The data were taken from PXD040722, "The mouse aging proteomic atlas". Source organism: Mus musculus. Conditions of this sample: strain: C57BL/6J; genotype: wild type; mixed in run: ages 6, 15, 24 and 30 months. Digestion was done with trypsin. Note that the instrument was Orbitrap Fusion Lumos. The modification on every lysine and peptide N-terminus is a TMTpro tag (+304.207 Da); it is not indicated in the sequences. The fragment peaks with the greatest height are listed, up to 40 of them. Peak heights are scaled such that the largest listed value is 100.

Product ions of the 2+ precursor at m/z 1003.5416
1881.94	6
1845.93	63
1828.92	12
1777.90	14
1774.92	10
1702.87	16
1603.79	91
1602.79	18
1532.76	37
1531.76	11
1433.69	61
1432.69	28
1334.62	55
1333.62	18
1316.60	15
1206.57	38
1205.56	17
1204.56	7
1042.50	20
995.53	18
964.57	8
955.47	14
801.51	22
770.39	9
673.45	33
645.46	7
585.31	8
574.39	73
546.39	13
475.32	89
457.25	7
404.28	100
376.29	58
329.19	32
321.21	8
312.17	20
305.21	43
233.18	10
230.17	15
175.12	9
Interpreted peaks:
175.12  y1
329.19  y3
457.25  y4
585.31  y5
770.39  y7
955.47  y9
1042.50  y10
1205.56  y11
1333.62  y12
1432.69  y13
1531.76  y14
1602.79  y15
404.28  b1
475.32  b2
574.39  b3
673.45  b4
801.51  b5
964.57  b6
312.17  y3-NH3
1316.60  y12-NH3
376.29  a1
546.39  a3
645.46  a4
305.21  whole tag
Putative IDs:
1. VAVVQYSGQGQQQPGR (99%)
Modifications: only the fixed ones | Formula: C80[13C]7H141N25[15N]2O27 | Precursor mass error: +1.0 ppm | Backbone bonds with an ion: 12 of 15 | Source protein: Collagen alpha-1(VI) chain (Col6a1, Q04857) | Position in protein: 870-885 | Organism: Mus musculus | Residues whose order the peaks leave open: G8-Q9, G10-Q11, P14-G15